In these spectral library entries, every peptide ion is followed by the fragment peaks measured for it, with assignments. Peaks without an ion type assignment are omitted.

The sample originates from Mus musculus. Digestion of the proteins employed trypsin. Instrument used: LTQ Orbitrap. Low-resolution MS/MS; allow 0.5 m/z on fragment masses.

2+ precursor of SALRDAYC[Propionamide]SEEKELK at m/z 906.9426
BEGIN PEAKS
{371.2, 13%} y3-H2O
{389.1, 9%} y3 or b7++
{428.3, 5%} b4
{517.4, 5%} y4
{543.3, 10%} b5
{586.5, 5%} a6
{614.5, 11%} b6
{646.4, 9%} y5
{749.6, 7%} a7
{759.5, 6%} b7-H2O
{760.6, 7%} b7-NH3
{777.5, 100%} b7
{778.6, 13%} b7 isotope
{834.0, 75%} b14++
{845.5, 9%} y7-NH3
{862.6, 6%} y7
{898.3, 20%} parent-H2O++
{951.5, 26%} b8
{952.4, 7%} b8 isotope
{1036.7, 6%} y8
{1038.6, 7%} b9
{1167.7, 21%} b10
{1168.7, 19%} b10 isotope
{1270.7, 10%} y10
{1271.8, 6%} y10 isotope
{1296.5, 43%} b11
{1424.7, 17%} b12
{1425.7, 12%} b12 isotope
{1553.7, 6%} b13
{1554.9, 6%} b13 isotope
END PEAKS
Estimated probability: 90%

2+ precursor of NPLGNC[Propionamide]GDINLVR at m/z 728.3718
BEGIN PEAKS
{274.3, 6%} y2
{307.2, 20%} b3-H2O
{325.1, 19%} b3
{387.3, 4%} y3
{479.2, 7%} b5-NH3
{496.2, 7%} b5
{501.4, 23%} y4
{502.5, 7%} y4 isotope
{566.2, 5%} y10++
{614.4, 34%} y5
{615.4, 9%} y5 isotope
{623.0, 38%} y11++
{653.2, 6%} b6-NH3
{670.5, 11%} b6
{671.6, 100%} y12++
{710.2, 27%} b7-NH3
{786.5, 43%} y7
{842.3, 8%} b8
{960.4, 27%} y8
{961.6, 15%} y8 isotope
{1074.5, 16%} y9
{1075.6, 7%} y9 isotope
{1131.6, 74%} y10
{1132.6, 36%} y10 isotope
{1165.5, 5%} b11-NH3
{1244.6, 10%} y11
{1245.6, 5%} y11 isotope
END PEAKS
Estimated probability: 90%

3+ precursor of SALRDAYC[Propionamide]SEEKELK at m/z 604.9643
BEGIN PEAKS
{260.0, 10%} y2
{371.3, 3%} y3-H2O
{432.0, 4%} y7++
{517.4, 6%} y4
{543.2, 7%} b5
{544.3, 3%} b5 isotope
{614.5, 6%} b6
{628.4, 2%} y5-H2O
{646.4, 4%} y5
{768.6, 16%} b13-H2O++
{775.5, 5%} y6
{776.5, 4%} y6 isotope
{777.8, 100%} b13++
{827.9, 7%} y13++
{862.5, 13%} y7
{951.5, 6%} b8
{952.6, 2%} b8 isotope
{1036.4, 4%} y8
{1038.4, 2%} b9
{1167.5, 3%} b10
{1296.5, 4%} b11
{1297.6, 3%} b11 isotope
END PEAKS
Estimated probability: 90%